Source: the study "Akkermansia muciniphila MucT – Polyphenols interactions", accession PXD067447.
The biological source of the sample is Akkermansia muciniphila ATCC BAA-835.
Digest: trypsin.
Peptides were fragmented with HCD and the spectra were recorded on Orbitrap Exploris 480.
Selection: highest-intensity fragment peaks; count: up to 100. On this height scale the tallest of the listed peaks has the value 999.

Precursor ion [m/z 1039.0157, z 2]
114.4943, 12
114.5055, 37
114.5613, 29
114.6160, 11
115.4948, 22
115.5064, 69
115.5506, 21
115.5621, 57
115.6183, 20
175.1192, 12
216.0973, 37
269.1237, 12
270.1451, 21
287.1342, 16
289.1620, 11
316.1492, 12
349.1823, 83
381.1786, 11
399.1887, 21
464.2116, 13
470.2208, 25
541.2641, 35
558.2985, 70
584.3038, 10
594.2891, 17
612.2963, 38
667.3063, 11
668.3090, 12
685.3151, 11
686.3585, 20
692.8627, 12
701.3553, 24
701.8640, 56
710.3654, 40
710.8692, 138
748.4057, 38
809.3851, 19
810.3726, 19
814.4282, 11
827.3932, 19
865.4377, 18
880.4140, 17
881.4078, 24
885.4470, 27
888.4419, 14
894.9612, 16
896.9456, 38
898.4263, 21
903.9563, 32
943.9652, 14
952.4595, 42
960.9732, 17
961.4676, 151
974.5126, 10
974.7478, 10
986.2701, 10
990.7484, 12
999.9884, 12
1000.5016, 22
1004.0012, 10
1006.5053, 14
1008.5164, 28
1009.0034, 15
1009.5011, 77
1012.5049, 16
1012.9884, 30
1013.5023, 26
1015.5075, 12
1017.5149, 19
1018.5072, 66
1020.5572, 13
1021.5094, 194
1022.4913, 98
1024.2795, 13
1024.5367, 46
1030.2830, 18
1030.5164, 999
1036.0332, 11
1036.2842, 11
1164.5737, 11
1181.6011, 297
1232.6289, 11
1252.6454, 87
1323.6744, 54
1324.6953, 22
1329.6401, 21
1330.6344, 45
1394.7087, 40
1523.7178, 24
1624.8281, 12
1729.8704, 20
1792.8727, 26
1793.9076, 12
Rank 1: AAEGLTDSIAERDRKDSSR - high, 90%
Formula: C82H141N29O34
Explained intensity: 32%
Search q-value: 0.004
Protein match: Cytidylate kinase (cmk, B2UPF4)
Residues: 156-174
What each peak is: y1 (175.1192) | internal DSI (316.1492) | y3 (349.1823) | y4 (464.2116) | y12-H2O²⁺ (701.3553) | y12-NH3²⁺ (701.8640) | y12²⁺ (710.3654) | y6 (748.4057) | y16-NH3²⁺ (894.9612) | precursor-NH3²⁺ (1030.5164) | b13 (1329.6401)